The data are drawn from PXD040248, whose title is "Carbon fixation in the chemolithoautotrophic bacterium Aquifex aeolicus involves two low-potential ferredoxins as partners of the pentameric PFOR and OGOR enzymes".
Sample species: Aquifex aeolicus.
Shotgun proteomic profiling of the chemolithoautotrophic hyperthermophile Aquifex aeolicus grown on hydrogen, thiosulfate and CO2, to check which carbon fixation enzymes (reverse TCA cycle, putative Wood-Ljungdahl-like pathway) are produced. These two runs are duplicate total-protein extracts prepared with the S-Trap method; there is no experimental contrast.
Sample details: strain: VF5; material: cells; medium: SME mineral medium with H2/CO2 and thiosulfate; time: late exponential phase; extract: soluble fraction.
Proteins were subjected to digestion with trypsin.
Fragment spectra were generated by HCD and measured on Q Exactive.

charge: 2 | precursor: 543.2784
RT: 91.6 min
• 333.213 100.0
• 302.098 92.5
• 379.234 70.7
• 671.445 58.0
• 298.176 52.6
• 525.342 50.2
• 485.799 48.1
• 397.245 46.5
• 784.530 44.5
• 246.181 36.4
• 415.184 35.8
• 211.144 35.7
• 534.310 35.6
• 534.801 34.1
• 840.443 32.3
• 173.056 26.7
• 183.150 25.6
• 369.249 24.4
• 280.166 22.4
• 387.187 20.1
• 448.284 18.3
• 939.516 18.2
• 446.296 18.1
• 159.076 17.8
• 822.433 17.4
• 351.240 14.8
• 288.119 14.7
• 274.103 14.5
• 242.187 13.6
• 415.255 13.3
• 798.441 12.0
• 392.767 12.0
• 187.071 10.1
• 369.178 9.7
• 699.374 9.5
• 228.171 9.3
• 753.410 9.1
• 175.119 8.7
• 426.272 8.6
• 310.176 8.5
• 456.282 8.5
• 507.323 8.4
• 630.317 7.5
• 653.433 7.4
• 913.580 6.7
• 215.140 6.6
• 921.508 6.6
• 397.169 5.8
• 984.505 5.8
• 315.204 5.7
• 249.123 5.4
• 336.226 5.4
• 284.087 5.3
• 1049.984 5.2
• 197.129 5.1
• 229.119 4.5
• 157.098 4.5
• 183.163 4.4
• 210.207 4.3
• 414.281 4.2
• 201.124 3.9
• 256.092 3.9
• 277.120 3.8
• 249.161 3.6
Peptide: TGEVFELYK - probable
Modifications: none | Chemical formula: C51H76N10O16 | Mass error: -1.7 ppm | Explained intensity: 8% | Backbone bonds with an ion: 5 of 8 | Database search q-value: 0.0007 | Protein: DEAD/DEAH box helicase (aq_1328, O67347) | Residues whose order the peaks leave open: F5-L7, Y8-K9
What each peak is:
159.076  b2
288.119  b3
310.176  y2
369.178  b4-18
387.187  b4
699.374  y5
798.441  y6
984.505  y8